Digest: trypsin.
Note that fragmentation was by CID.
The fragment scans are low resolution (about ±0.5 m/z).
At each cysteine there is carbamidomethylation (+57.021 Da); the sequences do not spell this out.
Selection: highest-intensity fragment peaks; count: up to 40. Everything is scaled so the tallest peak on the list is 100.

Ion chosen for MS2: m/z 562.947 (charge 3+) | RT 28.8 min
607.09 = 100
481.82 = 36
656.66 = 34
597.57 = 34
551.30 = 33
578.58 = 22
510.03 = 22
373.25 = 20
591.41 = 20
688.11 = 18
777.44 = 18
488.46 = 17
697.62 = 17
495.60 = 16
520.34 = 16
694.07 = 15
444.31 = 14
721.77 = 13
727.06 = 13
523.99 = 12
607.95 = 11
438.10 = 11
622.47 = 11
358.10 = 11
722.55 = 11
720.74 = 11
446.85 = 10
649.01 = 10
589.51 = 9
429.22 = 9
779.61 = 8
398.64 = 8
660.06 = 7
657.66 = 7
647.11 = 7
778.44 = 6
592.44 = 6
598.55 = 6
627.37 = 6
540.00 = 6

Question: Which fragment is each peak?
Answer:
- b3-H2O, 358.10
- y3, 373.25
- y4, 444.31
- y13 3+, 481.82
- y9 2+, 510.03
- b10-H2O 2+, 540.00
- y10 2+, 578.58
- y5, 591.41
- y5 isotope, 592.44
- y11 2+, 607.09
- b11 2+, 622.47
- b12-H2O 2+, 649.01
- y12 2+, 656.66
- y7, 777.44
- y7 isotope, 778.44
- y14 2+, 779.61

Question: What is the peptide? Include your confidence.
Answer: EDMVGHKLGEFAPTR (prob. 99%)

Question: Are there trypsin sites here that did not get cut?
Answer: missed=1; after K7.

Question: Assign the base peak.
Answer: It is y11 2+ at m/z 607.09: the last 11 residues (GHKLGEFAPTR), charge 2+.

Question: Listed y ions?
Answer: y3, y4, y5, y7, y9, y10, y11, y12, y13 and y14.